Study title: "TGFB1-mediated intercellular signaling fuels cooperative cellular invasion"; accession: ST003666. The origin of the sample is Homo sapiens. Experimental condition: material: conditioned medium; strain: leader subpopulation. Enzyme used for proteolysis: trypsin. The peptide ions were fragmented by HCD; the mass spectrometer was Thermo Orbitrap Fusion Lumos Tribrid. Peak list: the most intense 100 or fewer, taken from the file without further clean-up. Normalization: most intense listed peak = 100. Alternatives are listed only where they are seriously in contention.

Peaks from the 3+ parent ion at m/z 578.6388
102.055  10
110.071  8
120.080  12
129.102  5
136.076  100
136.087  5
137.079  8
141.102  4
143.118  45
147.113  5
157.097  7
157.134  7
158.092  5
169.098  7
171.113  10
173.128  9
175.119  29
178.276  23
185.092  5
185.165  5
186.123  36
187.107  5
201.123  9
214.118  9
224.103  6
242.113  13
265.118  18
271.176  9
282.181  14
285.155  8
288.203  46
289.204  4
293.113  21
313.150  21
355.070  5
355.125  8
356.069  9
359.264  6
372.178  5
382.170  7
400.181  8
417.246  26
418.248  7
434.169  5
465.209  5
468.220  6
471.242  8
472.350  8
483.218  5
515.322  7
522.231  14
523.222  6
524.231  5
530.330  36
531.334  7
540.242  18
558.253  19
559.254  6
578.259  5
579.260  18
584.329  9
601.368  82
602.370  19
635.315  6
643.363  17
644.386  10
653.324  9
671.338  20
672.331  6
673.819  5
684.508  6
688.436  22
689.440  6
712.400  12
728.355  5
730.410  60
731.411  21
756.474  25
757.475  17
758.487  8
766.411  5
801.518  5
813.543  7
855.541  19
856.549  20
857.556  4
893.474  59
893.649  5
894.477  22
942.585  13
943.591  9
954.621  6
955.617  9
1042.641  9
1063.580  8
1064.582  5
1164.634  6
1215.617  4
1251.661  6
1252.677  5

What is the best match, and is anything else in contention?
AVPSGASTGIYEALELR (prob. 99%)

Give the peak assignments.
  175.119 y1
  288.203 y2
  417.246 y3
  530.330 y4
  601.368 y5
  730.410 y6
  893.474 y7
  1063.580 y9
  1164.634 y10
  1251.661 y11
  171.113 b2
  671.338 b8
  728.355 b9
  158.092 y1-NH3
  271.176 y2-NH3
  712.400 y6-H2O
  653.324 b8-H2O
  143.118 a2
  157.097 internal PS-CO
  185.092 internal PS
  224.103 internal PSG-H2O
  242.113 internal PSG
  265.118 internal YE-CO
  293.113 internal YE
  313.150 internal PSGA
  400.181 internal PSGAS
  102.055 Imm-E
  136.076 Imm-Y
  137.079 Imm-Y M+1
  289.204 y2 M+1
  418.248 y3 M+1
  531.334 y4 M+1
  602.370 y5 M+1
  731.411 y6 M+1
  894.477 y7 M+1
  1064.582 y9 M+1

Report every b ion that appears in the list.
b2, b8 and b9.

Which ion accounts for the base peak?
At m/z 136.076: Imm-Y, corresponding to the immonium ion of tyrosine.

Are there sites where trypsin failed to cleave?
No missed sites.